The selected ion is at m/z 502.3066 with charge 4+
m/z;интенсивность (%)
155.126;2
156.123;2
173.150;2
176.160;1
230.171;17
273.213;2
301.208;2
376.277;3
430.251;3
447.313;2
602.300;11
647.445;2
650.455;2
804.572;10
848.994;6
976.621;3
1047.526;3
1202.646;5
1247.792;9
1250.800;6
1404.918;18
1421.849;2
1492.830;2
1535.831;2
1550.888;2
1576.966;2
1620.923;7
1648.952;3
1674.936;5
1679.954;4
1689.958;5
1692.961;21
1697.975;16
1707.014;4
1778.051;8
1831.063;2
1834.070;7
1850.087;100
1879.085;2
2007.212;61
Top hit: [+229.1629]-AEGDAK[+229.1629]GDK[+229.1629]AK[+229.1629] 99%
Mods: a TMT 6/10/11-plex tag on the N-terminus, a TMT 6/10/11-plex tag on K6, a TMT 6/10/11-plex tag on K9 and a TMT 6/10/11-plex tag on K11
Error: -0.3 ppm
Intensity explained: 21%
Bond coverage: 7 of 10
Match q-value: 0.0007
Source protein: Non-histone chromosomal protein HMG-17 (HMGN2, P05204)
Position in protein: 6-16
Protein's organism: Homo sapiens
Stretches of unproven order: G3-D4, A5-K6, G7-D8
Assignments:
intact tag: 230.171
a1: 273.213
b1: 301.208
y1: 376.277
b2: 430.251
y2: 447.313
b4: 602.300
y3: 804.572
y5: 976.621
b8: 1202.646
y7: 1404.918
y9: 1576.966

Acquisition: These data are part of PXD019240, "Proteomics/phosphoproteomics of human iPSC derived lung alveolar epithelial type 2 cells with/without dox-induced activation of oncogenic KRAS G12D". The origin of the sample is Homo sapiens. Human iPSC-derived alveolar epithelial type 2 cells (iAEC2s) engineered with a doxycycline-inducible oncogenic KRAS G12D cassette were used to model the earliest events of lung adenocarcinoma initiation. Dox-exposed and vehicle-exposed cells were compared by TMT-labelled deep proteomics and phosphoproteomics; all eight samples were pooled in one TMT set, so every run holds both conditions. The sample: strain: iPSC line with NKX2-1 GFP and SFTPC tdTomato reporters; material: iPSC-derived alveolar epithelial type 2 cells; genotype: doxycycline-inducible KRAS G12D in AAVS1; extract: whole proteome; tmt mix: doxycycline vs vehicle. The protease used was trypsin. Spectra from Q Exactive HF-X. Fragment m/z values are singly charged equivalents where a charge could be assigned, and as recorded otherwise.